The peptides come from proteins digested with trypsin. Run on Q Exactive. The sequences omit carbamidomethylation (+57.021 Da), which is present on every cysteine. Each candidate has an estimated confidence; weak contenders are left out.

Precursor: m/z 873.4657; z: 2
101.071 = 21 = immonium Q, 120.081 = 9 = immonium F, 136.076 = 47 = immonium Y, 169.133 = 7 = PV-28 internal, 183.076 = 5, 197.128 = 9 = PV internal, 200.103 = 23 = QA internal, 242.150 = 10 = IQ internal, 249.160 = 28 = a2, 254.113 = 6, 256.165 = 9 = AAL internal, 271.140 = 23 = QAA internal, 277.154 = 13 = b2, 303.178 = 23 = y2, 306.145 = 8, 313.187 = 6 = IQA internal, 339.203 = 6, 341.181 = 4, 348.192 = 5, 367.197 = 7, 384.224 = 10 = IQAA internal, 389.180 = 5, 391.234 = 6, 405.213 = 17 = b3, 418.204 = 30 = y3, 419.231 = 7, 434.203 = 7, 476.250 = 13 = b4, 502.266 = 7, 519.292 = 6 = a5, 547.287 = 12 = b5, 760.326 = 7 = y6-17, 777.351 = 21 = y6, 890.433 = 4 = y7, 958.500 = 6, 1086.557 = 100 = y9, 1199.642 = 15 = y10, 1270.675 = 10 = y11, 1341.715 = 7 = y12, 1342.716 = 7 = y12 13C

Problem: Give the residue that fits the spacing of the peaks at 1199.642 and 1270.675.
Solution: Observed 71.033, residue mass 71.037, matched to alanine (A).

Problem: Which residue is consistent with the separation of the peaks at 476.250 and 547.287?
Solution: The residue mass of alanine (A) is 71.037, which matches the gap of 71.037.

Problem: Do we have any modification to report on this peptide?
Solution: Modifications to report: none.

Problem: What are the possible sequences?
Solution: YIQAALPVLPFDDRQ 0.99

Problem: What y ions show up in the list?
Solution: y2, y3, y6, y7, y9, y10, y11 and y12.